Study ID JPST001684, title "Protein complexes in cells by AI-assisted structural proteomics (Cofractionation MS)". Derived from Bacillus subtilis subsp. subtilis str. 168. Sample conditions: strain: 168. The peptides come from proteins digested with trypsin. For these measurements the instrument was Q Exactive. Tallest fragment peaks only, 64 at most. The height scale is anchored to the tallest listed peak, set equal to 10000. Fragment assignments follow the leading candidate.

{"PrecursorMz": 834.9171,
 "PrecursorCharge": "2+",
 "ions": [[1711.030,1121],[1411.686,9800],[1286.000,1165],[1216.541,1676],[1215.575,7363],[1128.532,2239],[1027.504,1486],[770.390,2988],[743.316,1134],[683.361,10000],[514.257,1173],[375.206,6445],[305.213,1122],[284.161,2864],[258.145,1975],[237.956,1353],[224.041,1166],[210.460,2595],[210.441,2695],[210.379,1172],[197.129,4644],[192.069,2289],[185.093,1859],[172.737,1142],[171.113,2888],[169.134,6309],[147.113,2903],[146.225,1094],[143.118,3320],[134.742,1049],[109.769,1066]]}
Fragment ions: y1 +K (147.113), y3 +PM (375.206), y6 +PPN (683.361), y7 +S (770.390), y9 +EQ (1027.504), y9^2 (514.257), y10 +T (1128.532), y11 +S (1215.575), y13 +PV (1411.686), b2 +GL (171.113), b3 +S (258.145), a2 (143.118), internal-PV-28 (169.134), internal-SP (185.093), internal-PV (197.129), internal-SPV (284.161)
Best match: GLSPVSTEQSPPNPMK 0.99
Modified residues: none | Molecular formula: C71H117N19O25S | Error: +0.5 ppm | Explained intensity: 76% | Taxon: Bacillus subtilis | Neutral mass: 1667.820 Da | Order not fixed by the main ion series: G1-L2, P4-V5, E8-Q9, P11-N13, P14-M15